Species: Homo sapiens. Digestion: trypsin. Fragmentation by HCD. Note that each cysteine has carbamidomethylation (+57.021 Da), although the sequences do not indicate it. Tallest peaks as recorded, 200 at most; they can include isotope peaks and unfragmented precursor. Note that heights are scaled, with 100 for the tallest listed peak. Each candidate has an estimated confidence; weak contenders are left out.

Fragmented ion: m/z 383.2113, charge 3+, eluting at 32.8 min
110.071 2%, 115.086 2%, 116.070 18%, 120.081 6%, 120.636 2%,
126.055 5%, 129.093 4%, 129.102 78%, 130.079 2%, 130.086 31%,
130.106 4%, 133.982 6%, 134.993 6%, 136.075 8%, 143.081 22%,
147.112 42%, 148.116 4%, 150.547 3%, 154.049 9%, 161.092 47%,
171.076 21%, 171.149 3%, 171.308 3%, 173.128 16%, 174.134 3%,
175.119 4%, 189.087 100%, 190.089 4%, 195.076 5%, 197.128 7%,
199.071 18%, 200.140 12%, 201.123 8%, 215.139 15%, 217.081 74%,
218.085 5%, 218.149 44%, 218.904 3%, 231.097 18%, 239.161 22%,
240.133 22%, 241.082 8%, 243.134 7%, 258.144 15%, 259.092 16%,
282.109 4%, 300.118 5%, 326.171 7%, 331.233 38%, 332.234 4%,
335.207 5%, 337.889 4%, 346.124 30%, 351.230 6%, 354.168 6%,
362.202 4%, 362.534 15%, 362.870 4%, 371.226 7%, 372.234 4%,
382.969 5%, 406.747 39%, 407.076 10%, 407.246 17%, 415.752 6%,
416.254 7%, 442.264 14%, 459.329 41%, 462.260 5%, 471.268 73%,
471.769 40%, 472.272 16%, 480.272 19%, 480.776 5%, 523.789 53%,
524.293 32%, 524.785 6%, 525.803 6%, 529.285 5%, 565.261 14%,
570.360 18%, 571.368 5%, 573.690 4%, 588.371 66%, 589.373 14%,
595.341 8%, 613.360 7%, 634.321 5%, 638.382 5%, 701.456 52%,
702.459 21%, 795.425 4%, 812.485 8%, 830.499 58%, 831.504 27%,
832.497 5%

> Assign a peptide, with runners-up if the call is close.
TSEEIEKLAK (very strong)

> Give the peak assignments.
129.102,y1-H2O
130.086,y1-NH3
130.106,y1-H2O+i
147.112,y1
148.116,y1+i
161.092,a2
171.076,b2-H2O
189.087,b2
190.089,b2+i
199.071,int(SE-H2O)
200.140,y2-H2O
201.123,y2-NH3
215.139,int(EI-CO)
217.081,int(SE)
218.085,int(SE)+i
218.149,y2
231.097,int(EE-CO)
240.133,int(EK-H2O)
241.082,int(EE-H2O)
243.134,int(EI)
258.144,int(EK)
259.092,int(EE)
300.118,b3-H2O
331.233,y3
332.234,y3+i
346.124,int(SEE)
351.230,y6^2
371.226,int(IEK)
406.747,y7-H2O^2
407.246,y7-H2O^2+i
415.752,y7^2
442.264,int(EKLA)
459.329,y4
471.268,y8-H2O^2
471.769,y8-H2O^2+i
472.272,y8-H2O^2+2i
480.272,y8^2
480.776,y8^2+i
523.789,y9^2
524.293,y9^2+i
570.360,y5-H2O
571.368,y5-H2O+i
588.371,y5
589.373,y5+i
701.456,y6
702.459,y6+i
812.485,y7-H2O
830.499,y7
831.504,y7+i